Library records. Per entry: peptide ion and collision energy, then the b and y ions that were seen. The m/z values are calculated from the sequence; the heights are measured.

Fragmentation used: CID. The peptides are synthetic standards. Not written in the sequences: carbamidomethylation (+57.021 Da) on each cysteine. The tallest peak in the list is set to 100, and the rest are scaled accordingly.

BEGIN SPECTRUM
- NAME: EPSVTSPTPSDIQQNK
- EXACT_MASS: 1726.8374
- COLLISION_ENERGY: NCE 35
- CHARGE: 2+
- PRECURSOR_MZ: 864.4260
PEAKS
(261.156; 2) <y2>
(314.135; 1) <b3>
(389.214; 4) <y3>
(413.203; 1) <b4>
(465.238; 2) <y8++>
(514.251; 3) <b5>
(515.762; 1) <y9++>
(517.273; 10) <y4>
(564.288; 6) <y10++>
(601.283; 5) <b6>
(607.804; 6) <y11++>
(630.357; 7) <y5>
(658.328; 9) <y12++>
(698.336; 3) <b7>
(707.862; 5) <y13++>
(745.384; 7) <y6>
(751.378; 5) <y14++>
(799.383; 8) <b8>
(832.416; 49) <y7>
(896.436; 1) <b9>
(929.469; 68) <y8>
(983.468; 1) <b10>
(1030.516; 6) <y9>
(1098.495; 4) <b11>
(1127.569; 100) <y10>
(1211.579; 3) <b12>
(1214.601; 55) <y11>
(1315.649; 30) <y12>
(1339.638; 3) <b13>
(1414.717; 2) <y13>
(1467.696; 2) <b14>
(1501.749; 1) <y14>
(1581.739; 1) <b15>
END SPECTRUM

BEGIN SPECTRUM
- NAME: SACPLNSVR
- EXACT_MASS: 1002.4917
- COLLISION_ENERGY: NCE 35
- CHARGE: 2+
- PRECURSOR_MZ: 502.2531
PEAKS
(159.076; 1) <b2>
(175.119; 1) <y1>
(238.135; 1) <y4++>
(274.187; 1) <y2>
(294.677; 1) <y5++>
(319.107; 16) <b3>
(343.203; 1) <y6++>
(361.219; 3) <y3>
(416.160; 1) <b4>
(423.219; 100) <y7++>
(458.737; 1) <y8++>
(475.262; 4) <y4>
(529.244; 2) <b5>
(588.346; 1) <y5>
(643.287; 2) <b6>
(685.399; 76) <y6>
(730.319; 1) <b7>
(829.387; 1) <b8>
(845.430; 7) <y7>
(916.467; 1) <y8>
END SPECTRUM

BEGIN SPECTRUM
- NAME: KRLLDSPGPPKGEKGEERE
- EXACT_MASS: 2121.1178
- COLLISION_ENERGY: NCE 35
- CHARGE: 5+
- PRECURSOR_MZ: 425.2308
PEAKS
(133.434; 1) <b3+++>
(143.105; 1) <b2++>
(148.060; 1) <y1>
(171.129; 1) <b4+++>
(199.647; 2) <b3++>
(209.471; 1) <b5+++>
(217.106; 1) <y3++>
(249.793; 1) <y6+++>
(256.189; 3) <b4++>
(281.627; 1) <y4++>
(304.162; 3) <y2>
(310.138; 4) <y5++>
(313.703; 7) <b5++>
(322.191; 1) <b9+++>
(357.219; 2) <b6++>
(374.185; 5) <y6++>
(386.863; 5) <y10+++>
(398.287; 3) <b3>
(405.745; 2) <b7++>
(416.247; 2) <b12+++>
(433.204; 9) <y3>
(434.256; 10) <b8++>
(438.221; 21) <y12+++>
(438.707; 21) <y7++>
(459.261; 1) <b13+++>
(467.217; 14) <y8++>
(482.782; 4) <b9++>
(499.583; 100) <y14+++>
(501.960; 6) <b14+++>
(511.371; 4) <b4>
(531.265; 7) <y9++>
(531.309; 7) <b10++>
(537.925; 36) <y15+++>
(562.247; 3) <y4>
(563.981; 3) <b16+++>
(575.620; 3) <y16+++>
(579.791; 42) <y10++>
(595.356; 1) <b11++>
(613.315; 3) <y17+++>
(619.268; 9) <y5>
(626.398; 1) <b5>
(628.318; 9) <y11++>
(656.828; 8) <y12++>
(665.348; 1) <y18+++>
(688.388; 1) <b13++>
(705.355; 8) <y13++>
(713.430; 1) <b6>
(747.363; 1) <y6>
(748.871; 1) <y14++>
(752.436; 1) <b14++>
(806.384; 1) <y15++>
(810.483; 1) <b7>
(845.468; 1) <b16++>
(867.505; 1) <b8>
(876.406; 1) <y7>
(933.427; 2) <y8>
(964.557; 1) <b9>
(997.519; 1) <y18++>
(1061.522; 1) <y9>
(1061.610; 1) <b10>
(1158.575; 1) <y10>
END SPECTRUM

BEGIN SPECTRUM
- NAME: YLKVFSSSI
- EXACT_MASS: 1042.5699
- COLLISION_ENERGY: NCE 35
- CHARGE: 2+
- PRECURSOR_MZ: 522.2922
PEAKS
(219.134; 19) <y2>
(277.155; 31) <b2>
(306.166; 8) <y3>
(326.197; 1) <b5++>
(369.713; 1) <b6++>
(393.198; 15) <y4>
(405.250; 7) <b3>
(413.229; 2) <b7++>
(456.745; 13) <b8++>
(504.318; 72) <b4>
(540.266; 14) <y5>
(639.335; 14) <y6>
(651.386; 32) <b5>
(738.419; 10) <b6>
(767.430; 100) <y7>
(825.451; 24) <b7>
(880.514; 4) <y8>
(912.483; 19) <b8>
END SPECTRUM

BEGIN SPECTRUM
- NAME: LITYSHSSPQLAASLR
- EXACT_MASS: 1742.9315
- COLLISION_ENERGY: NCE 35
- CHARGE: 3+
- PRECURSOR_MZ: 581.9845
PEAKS
(175.119; 1) <y1>
(188.121; 1) <y3++>
(227.175; 5) <b2>
(259.158; 1) <y5++>
(288.203; 1) <y2>
(315.700; 1) <y6++>
(328.223; 1) <b3>
(358.192; 1) <b6++>
(375.235; 5) <y3>
(379.730; 1) <y7++>
(401.708; 1) <b7++>
(428.256; 22) <y8++>
(445.224; 1) <b8++>
(446.272; 16) <y4>
(471.772; 1) <y9++>
(491.286; 1) <b4>
(493.751; 1) <b9++>
(515.288; 1) <y10++>
(517.309; 19) <y5>
(557.780; 11) <b10++>
(614.322; 17) <b11++>
(627.333; 3) <y12++>
(630.393; 10) <y6>
(649.841; 19) <b12++>
(685.359; 6) <b13++>
(708.865; 6) <y13++>
(715.377; 1) <b6>
(728.875; 2) <b14++>
(758.452; 2) <y7>
(759.389; 100) <y14++>
(785.417; 1) <b15++>
(802.409; 1) <b7>
(815.931; 3) <y15++>
(855.505; 1) <y8>
(889.441; 9) <b8>
(942.537; 1) <y9>
(986.494; 1) <b9>
(1029.569; 1) <y10>
(1114.553; 2) <b10>
(1227.637; 1) <b11>
(1253.660; 1) <y12>
END SPECTRUM

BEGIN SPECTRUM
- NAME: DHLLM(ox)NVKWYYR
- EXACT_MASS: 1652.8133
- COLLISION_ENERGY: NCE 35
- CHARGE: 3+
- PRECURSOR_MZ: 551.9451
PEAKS
(175.119; 1) <y1>
(240.134; 1) <b4++>
(251.126; 1) <y3++>
(253.093; 24) <b2>
(313.652; 1) <b5++>
(338.182; 2) <y2>
(344.166; 1) <y4++>
(366.177; 12) <b3>
(408.214; 4) <y5++>
(420.208; 1) <b7++>
(457.748; 1) <y6++>
(479.261; 3) <b4>
(484.255; 1) <b8++>
(501.246; 6) <y3>
(577.295; 1) <b9++>
(588.287; 10) <y8++>
(626.297; 2) <b5>
(644.829; 29) <y9++>
(658.826; 1) <b10++>
(687.325; 26) <y4>
(701.371; 100) <y10++>
(740.340; 5) <b6>
(740.358; 5) <b11++>
(815.420; 11) <y5>
(839.408; 6) <b7>
(914.488; 1) <y6>
(967.503; 1) <b8>
(1028.531; 1) <y7>
(1175.567; 1) <y8>
(1288.651; 1) <y9>
(1316.646; 1) <b10>
END SPECTRUM

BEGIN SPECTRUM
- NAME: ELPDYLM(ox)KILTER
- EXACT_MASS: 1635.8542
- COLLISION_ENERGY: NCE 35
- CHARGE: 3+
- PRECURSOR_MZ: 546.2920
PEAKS
(175.119; 1) <y1>
(203.108; 1) <y3++>
(243.134; 6) <b2>
(259.650; 3) <y4++>
(304.162; 6) <y2>
(316.192; 1) <y5++>
(340.187; 1) <b3>
(380.240; 3) <y6++>
(405.209; 44) <y3>
(453.758; 4) <y7++>
(503.749; 2) <b8++>
(510.300; 11) <y8++>
(518.293; 54) <y4>
(560.291; 4) <b9++>
(591.831; 4) <y9++>
(616.833; 5) <b10++>
(618.277; 2) <b5>
(631.377; 1) <y5>
(649.345; 7) <y10++>
(667.357; 1) <b11++>
(697.871; 100) <y11++>
(731.361; 1) <b6>
(731.879; 1) <b12++>
(754.413; 1) <y12++>
(759.472; 1) <y6>
(878.396; 1) <b7>
(906.508; 1) <y7>
(1006.491; 1) <b8>
(1119.575; 1) <b9>
(1232.660; 1) <b10>
END SPECTRUM

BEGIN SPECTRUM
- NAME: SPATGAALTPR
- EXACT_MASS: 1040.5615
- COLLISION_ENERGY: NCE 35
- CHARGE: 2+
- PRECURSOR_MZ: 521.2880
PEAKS
(175.119; 3) <y1>
(185.092; 9) <b2>
(256.129; 18) <b3>
(272.172; 30) <y2>
(279.174; 1) <y5++>
(343.203; 1) <y7++>
(357.177; 25) <b4>
(373.219; 61) <y3>
(393.727; 1) <y8++>
(414.198; 11) <b5>
(429.246; 4) <y9++>
(477.772; 24) <y10++>
(485.235; 18) <b6>
(486.303; 44) <y4>
(556.273; 18) <b7>
(557.341; 55) <y5>
(628.378; 30) <y6>
(669.357; 32) <b8>
(685.399; 100) <y7>
(770.404; 16) <b9>
(786.447; 51) <y8>
(857.484; 24) <y9>
(867.457; 1) <b10>
(954.537; 1) <y10>
END SPECTRUM

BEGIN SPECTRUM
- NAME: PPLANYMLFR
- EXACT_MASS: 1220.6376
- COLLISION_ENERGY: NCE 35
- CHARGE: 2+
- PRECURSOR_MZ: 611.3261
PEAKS
(175.119; 1) <y1>
(195.113; 1) <b2>
(308.197; 5) <b3>
(322.187; 5) <y2>
(365.191; 1) <y5++>
(379.234; 6) <b4>
(422.213; 1) <y6++>
(435.271; 5) <y3>
(493.277; 2) <b5>
(514.273; 2) <y8++>
(562.800; 100) <y9++>
(566.312; 14) <y4>
(656.340; 3) <b6>
(729.375; 14) <y5>
(787.381; 3) <b7>
(843.418; 24) <y6>
(900.465; 6) <b8>
(914.455; 41) <y7>
(1027.539; 23) <y8>
(1047.533; 4) <b9>
(1124.592; 28) <y9>
END SPECTRUM

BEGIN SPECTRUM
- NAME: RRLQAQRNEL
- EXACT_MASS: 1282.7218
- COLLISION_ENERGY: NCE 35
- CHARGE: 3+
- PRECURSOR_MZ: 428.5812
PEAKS
(132.102; 13) <y1>
(157.108; 17) <b2++>
(213.650; 10) <b3++>
(261.145; 6) <y2>
(277.680; 24) <b4++>
(313.198; 24) <b5++>
(313.210; 24) <b2>
(330.177; 1) <y5++>
(375.187; 9) <y3>
(377.228; 44) <b6++>
(455.278; 61) <b7++>
(486.267; 10) <y8++>
(512.300; 22) <b8++>
(531.289; 39) <y4>
(554.352; 100) <b4>
(564.318; 18) <y9++>
(576.821; 6) <b9++>
(625.389; 15) <b5>
(659.347; 44) <y5>
(730.384; 42) <y6>
(858.443; 10) <y7>
(971.527; 12) <y8>
END SPECTRUM

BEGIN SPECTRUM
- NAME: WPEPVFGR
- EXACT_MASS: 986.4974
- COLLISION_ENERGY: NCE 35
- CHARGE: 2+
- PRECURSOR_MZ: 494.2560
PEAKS
(175.119; 1) <y1>
(232.140; 8) <y2>
(284.139; 6) <b2>
(288.169; 7) <y5++>
(352.690; 1) <y6++>
(379.209; 12) <y3>
(401.216; 29) <y7++>
(413.182; 19) <b3>
(478.277; 4) <y4>
(510.235; 1) <b4>
(575.330; 100) <y5>
(609.303; 1) <b5>
(704.373; 29) <y6>
(756.372; 1) <b6>
(801.425; 39) <y7>
(813.393; 1) <b7>
END SPECTRUM

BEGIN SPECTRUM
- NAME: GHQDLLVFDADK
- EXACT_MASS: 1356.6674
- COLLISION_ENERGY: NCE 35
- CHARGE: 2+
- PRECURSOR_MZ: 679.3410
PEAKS
(195.088; 16) <b2>
(262.140; 6) <y2>
(323.146; 14) <b3>
(333.177; 16) <y3>
(382.208; 1) <b7++>
(404.216; 1) <y7++>
(438.173; 16) <b4>
(448.204; 19) <y4>
(513.256; 1) <b9++>
(518.271; 1) <y9++>
(551.257; 26) <b5>
(582.301; 2) <y10++>
(595.272; 53) <y5>
(606.288; 1) <b11++>
(650.830; 16) <y11++>
(664.341; 41) <b6>
(694.341; 45) <y6>
(763.410; 46) <b7>
(807.425; 49) <y7>
(910.478; 16) <b8>
(920.509; 27) <y8>
(1025.505; 16) <b9>
(1035.536; 63) <y9>
(1096.542; 7) <b10>
(1163.594; 100) <y10>
(1211.569; 13) <b11>
(1300.653; 1) <y11>
END SPECTRUM